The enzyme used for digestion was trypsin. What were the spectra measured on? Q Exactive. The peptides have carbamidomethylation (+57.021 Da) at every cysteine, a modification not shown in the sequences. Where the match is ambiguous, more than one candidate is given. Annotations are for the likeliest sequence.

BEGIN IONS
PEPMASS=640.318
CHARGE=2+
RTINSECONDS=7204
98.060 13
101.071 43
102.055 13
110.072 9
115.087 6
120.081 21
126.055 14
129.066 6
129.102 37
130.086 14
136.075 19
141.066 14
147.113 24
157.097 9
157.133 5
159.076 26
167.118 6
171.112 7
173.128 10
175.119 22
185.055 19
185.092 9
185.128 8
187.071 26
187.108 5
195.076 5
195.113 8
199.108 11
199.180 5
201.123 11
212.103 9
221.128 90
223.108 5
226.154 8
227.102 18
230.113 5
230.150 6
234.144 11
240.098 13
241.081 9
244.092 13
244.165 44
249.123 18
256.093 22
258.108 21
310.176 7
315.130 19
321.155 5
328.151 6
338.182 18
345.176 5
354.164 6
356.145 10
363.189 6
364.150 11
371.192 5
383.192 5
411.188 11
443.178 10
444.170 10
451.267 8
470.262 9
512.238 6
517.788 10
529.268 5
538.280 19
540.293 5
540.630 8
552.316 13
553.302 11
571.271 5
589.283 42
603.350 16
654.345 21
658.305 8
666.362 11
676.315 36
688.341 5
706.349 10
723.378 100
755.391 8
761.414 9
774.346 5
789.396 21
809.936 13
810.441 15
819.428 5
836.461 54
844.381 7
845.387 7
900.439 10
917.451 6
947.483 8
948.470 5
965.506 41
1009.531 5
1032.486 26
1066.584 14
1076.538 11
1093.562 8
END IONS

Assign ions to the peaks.
mz,ion
175.119,y1
338.182,y2
451.267,y3
552.316,y4
666.362,y5
723.378,y6
836.461,y7
965.506,y8
1093.562,y9
187.071,b2
315.130,b3
444.170,b4
321.155,y2-NH3
706.349,y6-NH3
819.428,y7-NH3
948.470,y8-NH3
1076.538,y9-NH3
538.280,y9-H2O++
159.076,a2
371.192,int(QEL)
101.071,imm Q
102.055,imm E
136.075,imm Y

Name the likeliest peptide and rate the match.
GEQELGNTIYR
Est. probability: 99%
Other possibilities: -
Likely also present: TFDQLSPEESK, charge 2, m/z 640.80; its peaks: y1 147.113, y2 234.144, b2 249.123, y3 363.189, b3 364.150, y5 589.283, y6 676.315, y7 789.396, y8 917.451, y9 1032.486